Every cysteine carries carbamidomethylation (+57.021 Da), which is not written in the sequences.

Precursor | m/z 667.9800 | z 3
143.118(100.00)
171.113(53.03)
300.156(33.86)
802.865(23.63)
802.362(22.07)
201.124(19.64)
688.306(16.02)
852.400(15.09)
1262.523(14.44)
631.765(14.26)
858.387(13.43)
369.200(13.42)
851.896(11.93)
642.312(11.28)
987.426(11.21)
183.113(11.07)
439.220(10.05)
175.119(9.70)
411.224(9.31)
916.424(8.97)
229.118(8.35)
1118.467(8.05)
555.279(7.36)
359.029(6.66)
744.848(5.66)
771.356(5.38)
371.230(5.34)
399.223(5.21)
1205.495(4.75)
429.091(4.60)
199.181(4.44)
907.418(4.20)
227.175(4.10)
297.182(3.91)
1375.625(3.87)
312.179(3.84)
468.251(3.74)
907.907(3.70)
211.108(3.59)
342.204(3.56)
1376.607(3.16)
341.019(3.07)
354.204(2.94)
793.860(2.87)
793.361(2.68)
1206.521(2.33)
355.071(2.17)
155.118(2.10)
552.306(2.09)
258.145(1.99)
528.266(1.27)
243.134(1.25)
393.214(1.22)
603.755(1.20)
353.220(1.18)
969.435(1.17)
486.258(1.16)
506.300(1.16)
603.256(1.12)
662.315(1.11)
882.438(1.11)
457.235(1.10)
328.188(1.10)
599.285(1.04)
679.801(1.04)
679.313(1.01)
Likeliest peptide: GIEVN[Deamidated]LLGSMESESWGHR
Probability correct: 99%
PTMs: deamidation on N5; Elemental formula: C85H132N24O30S; Monoisotopic mass: 2000.9262 Da; Precursor error: -4.0 ppm; Share of listed intensity explained: 85%; Protein match: KN motif and ankyrin repeat domain-containing protein 4 (KANK4, Q5T7N3); Protein positions: 431-448; Precursor neutral mass: 2000.918 Da
Peak annotations: a2 (143.118); b2 (171.113); b3 (300.156); y14^2 iso1 (802.865); y14^2 (802.362); EV-CO internal (201.124); y12^2 (688.306); y15^2 iso1 (852.400); y11 (1262.523); y11^2 (631.765); y7 (858.387); y3 (369.200); y15^2 (851.896); y5 (642.312); y8 (987.426); y1 (175.119); y16^2 (916.424); EV internal (229.118); y9 (1118.467); y4 (555.279); y13^2 (744.848); y6 (771.356); a4 (371.230); b4 (399.223); y10 (1205.495); LL-CO internal (199.181); y16-H2O^2 (907.418); LL internal (227.175); y2 (312.179); y16-NH3^2 (907.907); EV-H2O internal (211.108); IEV internal (342.204); y14-H2O^2 iso1 (793.860); y14-H2O^2 (793.361); LGS internal (258.145); IE internal (243.134); y10^2 iso1 (603.755); y10^2 (603.256); VN[Deamidated]L internal (328.188); y12-NH3^2 (679.801)

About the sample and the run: Source organism: Homo sapiens. Proteins were subjected to digestion with trypsin. Fragmentation by HCD.